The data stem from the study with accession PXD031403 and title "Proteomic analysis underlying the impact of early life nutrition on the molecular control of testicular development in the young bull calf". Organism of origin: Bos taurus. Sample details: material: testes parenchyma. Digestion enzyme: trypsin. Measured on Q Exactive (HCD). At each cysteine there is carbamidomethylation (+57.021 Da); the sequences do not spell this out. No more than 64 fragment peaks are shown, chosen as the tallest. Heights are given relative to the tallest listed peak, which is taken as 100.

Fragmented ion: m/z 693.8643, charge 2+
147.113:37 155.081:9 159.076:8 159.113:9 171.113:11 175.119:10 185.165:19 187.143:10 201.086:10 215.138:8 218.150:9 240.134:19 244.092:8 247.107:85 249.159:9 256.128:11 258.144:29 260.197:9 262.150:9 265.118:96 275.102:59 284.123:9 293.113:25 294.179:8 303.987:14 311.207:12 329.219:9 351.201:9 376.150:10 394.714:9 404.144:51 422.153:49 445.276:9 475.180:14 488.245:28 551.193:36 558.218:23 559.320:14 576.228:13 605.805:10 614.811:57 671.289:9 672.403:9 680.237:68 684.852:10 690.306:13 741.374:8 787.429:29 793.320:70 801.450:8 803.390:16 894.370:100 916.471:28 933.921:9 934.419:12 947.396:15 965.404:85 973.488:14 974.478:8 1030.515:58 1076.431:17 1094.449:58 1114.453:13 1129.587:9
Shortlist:
- LGSVNEDLNGQLK (high)
Mods: none
Formula: C58H99N17O22
Calculated mass: 1385.7151 Da
Share of listed intensity explained: 17%
Bond coverage: 10 of 12
Protein match: Structural maintenance of chromosomes flexible hinge domain-containing protein 1 (SMCHD1, A0AAA9RTW0)
Observed mass: 1385.714 Da
Peak labels:
y9: 1030.515
y1: 147.113
y7: 787.429
b3: 258.144
y8: 916.471
b3-H2O: 240.134
y5: 559.320
b2: 171.113
y6: 672.403
y4: 445.276
y2: 260.197
y10: 1129.587